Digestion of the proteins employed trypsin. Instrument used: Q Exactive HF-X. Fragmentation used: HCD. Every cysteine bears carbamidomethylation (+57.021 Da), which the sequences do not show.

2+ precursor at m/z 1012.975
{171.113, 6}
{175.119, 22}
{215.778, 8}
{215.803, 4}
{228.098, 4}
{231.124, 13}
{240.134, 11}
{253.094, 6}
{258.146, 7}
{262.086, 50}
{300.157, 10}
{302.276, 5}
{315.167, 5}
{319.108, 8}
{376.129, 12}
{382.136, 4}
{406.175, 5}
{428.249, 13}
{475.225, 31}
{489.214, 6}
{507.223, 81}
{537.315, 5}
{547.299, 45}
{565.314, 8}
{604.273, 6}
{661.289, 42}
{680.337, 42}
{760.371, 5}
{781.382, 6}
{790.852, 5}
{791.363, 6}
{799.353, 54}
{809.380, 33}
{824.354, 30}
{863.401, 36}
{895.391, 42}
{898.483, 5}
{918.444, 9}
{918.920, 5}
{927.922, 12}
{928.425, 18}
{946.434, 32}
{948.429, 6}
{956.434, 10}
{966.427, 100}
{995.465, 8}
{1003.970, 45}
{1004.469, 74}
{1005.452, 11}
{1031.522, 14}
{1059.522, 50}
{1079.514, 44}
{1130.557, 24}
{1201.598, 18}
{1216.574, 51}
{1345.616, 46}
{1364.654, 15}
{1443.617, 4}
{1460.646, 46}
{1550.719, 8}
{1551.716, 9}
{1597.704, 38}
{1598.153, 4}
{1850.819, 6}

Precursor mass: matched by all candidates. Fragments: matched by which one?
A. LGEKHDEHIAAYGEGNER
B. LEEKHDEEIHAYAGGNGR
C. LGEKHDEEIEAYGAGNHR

Answer: A (LGEKHDEHIAAYGEGNER).

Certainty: almost certain, 99%
Peaks accounted for:
  171.113 b2
  175.119 y1
  240.134 int EK-H2O
  253.094 int HD
  258.146 int EK
  300.157 b3
  315.167 int GEK
  382.136 int HDE
  428.249 b4
  475.225 y4
  537.315 a5
  547.299 b5-H2O
  565.314 b5
  604.273 y5
  661.289 y6
  680.337 b6
  781.382 a7
  791.363 b7-H2O
  799.353 y14++
  809.380 b7
  824.354 y7
  863.401 y15++
  895.391 y8
  918.444 a8
  918.920 y16-H2O++
  927.922 y16++
  928.425 b8-H2O
  946.434 b8
  948.429 y9-H2O
  956.434 y17++
  966.427 y9
  1003.970 p-H2O++
  1004.469 p-NH3++
  1031.522 a9
  1059.522 b9
  1079.514 y10
  1130.557 b10
  1201.598 b11
  1216.574 y11
  1345.616 y12
  1364.654 b12
  1443.617 y13-NH3
  1460.646 y13
  1550.719 b14
  1551.716 b14 iso1
  1597.704 y14
  1850.819 b17